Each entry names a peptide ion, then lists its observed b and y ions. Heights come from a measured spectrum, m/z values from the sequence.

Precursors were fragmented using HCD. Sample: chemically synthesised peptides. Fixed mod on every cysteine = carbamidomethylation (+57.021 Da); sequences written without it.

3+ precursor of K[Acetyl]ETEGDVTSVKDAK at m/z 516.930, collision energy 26
147.113  8 y1
218.150  88 y2
300.155  38 b2
324.190  5 y6++
333.177  2 y3
374.714  14 y7++
401.203  9 b3
424.248  16 y8++
451.709  9 b8++
461.272  8 y4
510.272  16 y10++
530.246  5 b4
560.340  7 y5
574.793  11 y11++
625.317  100 y12++
666.320  93 b12++
689.838  24 y13++
702.294  34 b6
748.420  28 y7
801.362  10 b7
847.488  4 y8
902.410  28 b8
1019.537  7 y10
1148.579  1 y11

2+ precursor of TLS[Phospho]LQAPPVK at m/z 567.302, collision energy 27
147.113  24 y1
215.139  42 b2
246.181  3 y2
320.195  4 y6++
343.234  11 y3
382.137  8 b3
440.287  100 y4
511.324  51 y5
516.778  2 y9++
623.280  4 b5
639.382  43 y6
694.317  6 b6
752.466  19 y7
919.465  71 y8
987.491  3 b9

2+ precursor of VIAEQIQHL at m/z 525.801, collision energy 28
213.160  45 b2
269.161  18 y2
284.197  8 b3
319.685  1 y5++
397.219  9 y3
413.239  2 b4
419.725  4 y7++
476.267  5 y8++
510.303  9 y4
541.298  1 b5
638.362  11 y5
767.405  15 y6
838.442  100 y7
951.526  7 y8

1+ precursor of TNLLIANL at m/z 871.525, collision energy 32
216.098  44 b2
246.145  6 y2
317.182  3 y3
329.182  100 b3
442.266  47 b4
555.350  11 b5
626.387  5 b6

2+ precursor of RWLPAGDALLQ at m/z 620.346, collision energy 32
147.076  89 y1
260.160  47 y2
343.188  2 b2
373.245  1 y3
398.709  6 b7++
434.227  7 b8++
456.272  22 b3
547.311  2 b10++
624.362  4 b5
681.383  3 b6
784.420  5 y8
796.410  53 b7
867.447  83 b8
980.531  100 b9
1093.615  48 b10